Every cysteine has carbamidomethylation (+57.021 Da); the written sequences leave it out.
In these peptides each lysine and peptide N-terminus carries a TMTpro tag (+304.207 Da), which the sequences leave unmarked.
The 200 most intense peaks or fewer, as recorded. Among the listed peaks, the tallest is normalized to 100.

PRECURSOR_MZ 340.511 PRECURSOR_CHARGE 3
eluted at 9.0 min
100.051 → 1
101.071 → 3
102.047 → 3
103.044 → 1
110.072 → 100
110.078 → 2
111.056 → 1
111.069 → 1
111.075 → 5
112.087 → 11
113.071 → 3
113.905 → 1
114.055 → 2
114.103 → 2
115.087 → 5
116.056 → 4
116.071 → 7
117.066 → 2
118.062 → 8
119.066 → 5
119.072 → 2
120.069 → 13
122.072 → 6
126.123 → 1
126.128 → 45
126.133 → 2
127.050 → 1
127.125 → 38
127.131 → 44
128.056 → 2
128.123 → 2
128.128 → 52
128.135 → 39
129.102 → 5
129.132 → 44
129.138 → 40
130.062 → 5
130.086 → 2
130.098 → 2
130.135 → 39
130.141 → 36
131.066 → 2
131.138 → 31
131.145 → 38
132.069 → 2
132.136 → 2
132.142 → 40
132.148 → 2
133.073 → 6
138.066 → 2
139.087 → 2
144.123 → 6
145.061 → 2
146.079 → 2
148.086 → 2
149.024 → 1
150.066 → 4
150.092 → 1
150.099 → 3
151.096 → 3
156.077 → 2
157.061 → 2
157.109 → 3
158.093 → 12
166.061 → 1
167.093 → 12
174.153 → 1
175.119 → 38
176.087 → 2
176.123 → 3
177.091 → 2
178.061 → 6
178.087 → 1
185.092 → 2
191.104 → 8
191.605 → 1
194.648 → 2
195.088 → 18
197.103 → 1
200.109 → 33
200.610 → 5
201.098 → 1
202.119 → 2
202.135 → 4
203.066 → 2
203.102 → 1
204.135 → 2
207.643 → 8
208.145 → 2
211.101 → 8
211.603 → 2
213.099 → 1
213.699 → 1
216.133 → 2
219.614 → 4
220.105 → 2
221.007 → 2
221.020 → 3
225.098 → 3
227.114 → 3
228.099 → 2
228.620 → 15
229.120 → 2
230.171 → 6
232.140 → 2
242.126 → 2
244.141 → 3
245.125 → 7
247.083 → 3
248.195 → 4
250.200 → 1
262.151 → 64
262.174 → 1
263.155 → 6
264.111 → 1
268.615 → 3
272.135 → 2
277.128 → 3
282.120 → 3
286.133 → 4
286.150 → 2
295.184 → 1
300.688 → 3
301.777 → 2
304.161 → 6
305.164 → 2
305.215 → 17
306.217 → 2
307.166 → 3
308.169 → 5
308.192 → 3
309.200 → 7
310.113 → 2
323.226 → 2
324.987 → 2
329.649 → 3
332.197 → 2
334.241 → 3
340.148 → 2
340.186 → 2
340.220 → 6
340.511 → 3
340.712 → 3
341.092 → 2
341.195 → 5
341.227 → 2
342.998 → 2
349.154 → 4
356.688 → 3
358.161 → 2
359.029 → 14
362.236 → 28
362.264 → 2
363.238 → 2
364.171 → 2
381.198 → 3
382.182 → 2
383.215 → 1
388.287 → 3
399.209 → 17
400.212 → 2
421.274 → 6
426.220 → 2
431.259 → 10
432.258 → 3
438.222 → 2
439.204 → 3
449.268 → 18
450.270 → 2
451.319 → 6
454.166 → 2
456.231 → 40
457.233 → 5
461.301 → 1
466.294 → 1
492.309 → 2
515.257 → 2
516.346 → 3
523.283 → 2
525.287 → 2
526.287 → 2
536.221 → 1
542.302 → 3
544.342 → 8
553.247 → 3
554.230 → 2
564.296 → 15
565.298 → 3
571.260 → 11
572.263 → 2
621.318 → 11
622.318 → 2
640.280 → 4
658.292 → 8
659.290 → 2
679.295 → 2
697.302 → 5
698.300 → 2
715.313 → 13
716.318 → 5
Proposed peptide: GSDGHSR (secure)
Monoisotopic mass: 1018.5117 Da; Cleavages seen: 6 of 6; Observed mass: 1018.511 Da
Marked peaks: imm. H 110.072, imm. R-17 112.087, reporter ion 126.123, reporter ion 126.128, reporter ion 126.133, reporter ion 127.125, reporter ion 127.131, reporter ion 128.123, reporter ion 128.128, reporter ion 128.135, reporter ion 129.132, reporter ion 129.138, reporter ion 130.135, reporter ion 130.141, reporter ion 131.138, reporter ion 131.145, reporter ion 132.136, reporter ion 132.142, reporter ion 132.148, y1-18 157.109, y1-17 158.093, GH-28 internal 167.093, y1 175.119, y1 isotope 176.123, y3-18^2+ 191.104, y3-18^2+ isotope 191.605, GH internal 195.088, HS-28 internal 197.103, y3^2+ 200.109, y3^2+ isotope 200.610, SD internal 203.066, y4-18^2+ 219.614, y4-17^2+ 220.105, HS internal 225.098, y4^2+ 228.620, y4^2+ isotope 229.120, y2-18 244.141, y2-17 245.125, y2 262.151, y2 isotope 263.155, GHS-18 internal 264.111, y5-18^2+ 277.128, GHS internal 282.120, y5^2+ 286.133, tag ion 305.215, tag ion isotope 306.217, DGH internal 310.113, y6^2+ 329.649, a1 334.241, prec^3+ 340.511, b1 362.236, b1 isotope 363.238, y3-18 381.198, y3-17 382.182, y3 399.209, y3 isotope 400.212, a2 421.274, b2-18 431.259, b2-18 isotope 432.258, y4-18 438.222, y4-17 439.204, b2 449.268, b2 isotope 450.270, y4 456.231, y4 isotope 457.233, y5-18 553.247, y5-17 554.230, b3 564.296, b3 isotope 565.298, y5 571.260, y5 isotope 572.263, b4 621.318, b4 isotope 622.318, y6-18 640.280, y6 658.292, y6 isotope 659.290

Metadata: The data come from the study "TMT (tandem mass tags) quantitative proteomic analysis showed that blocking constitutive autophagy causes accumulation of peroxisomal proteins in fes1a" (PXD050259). Sample organism: Arabidopsis thaliana. Recorded for this sample: material: seedlings; medium: MS solid medium. Digestion enzyme: trypsin. MS instrument: Q Exactive HF | fragmentation: HCD.